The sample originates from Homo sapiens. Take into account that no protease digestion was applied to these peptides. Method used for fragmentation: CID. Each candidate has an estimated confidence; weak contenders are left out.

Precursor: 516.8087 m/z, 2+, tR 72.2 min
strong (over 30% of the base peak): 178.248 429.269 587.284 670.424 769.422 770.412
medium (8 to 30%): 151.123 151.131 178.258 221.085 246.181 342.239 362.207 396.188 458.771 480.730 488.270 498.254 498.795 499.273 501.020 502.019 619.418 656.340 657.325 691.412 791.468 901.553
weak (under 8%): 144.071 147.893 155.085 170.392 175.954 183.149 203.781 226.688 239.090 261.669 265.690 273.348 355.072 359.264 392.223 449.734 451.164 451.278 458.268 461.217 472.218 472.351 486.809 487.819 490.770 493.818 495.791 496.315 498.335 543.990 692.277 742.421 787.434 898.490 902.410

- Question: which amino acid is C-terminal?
  Valine (V).

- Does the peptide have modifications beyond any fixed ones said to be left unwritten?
  Negative.

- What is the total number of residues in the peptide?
  Residues: 9.

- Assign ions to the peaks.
  246.181 y2 +KV, 359.264 y3 +I, 472.351 y4 +L, 619.418 y5 +F, 791.468 y7 +GD, 787.434 b7, 458.268 b8 2+ +K, 342.239 y3-NH3, 396.188 b4-H2O, 656.340 b6-H2O, 657.325 b6-NH3, 769.422 b7-H2O, 770.412 b7-NH3

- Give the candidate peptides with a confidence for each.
  * QLGDFLIKV, 0.99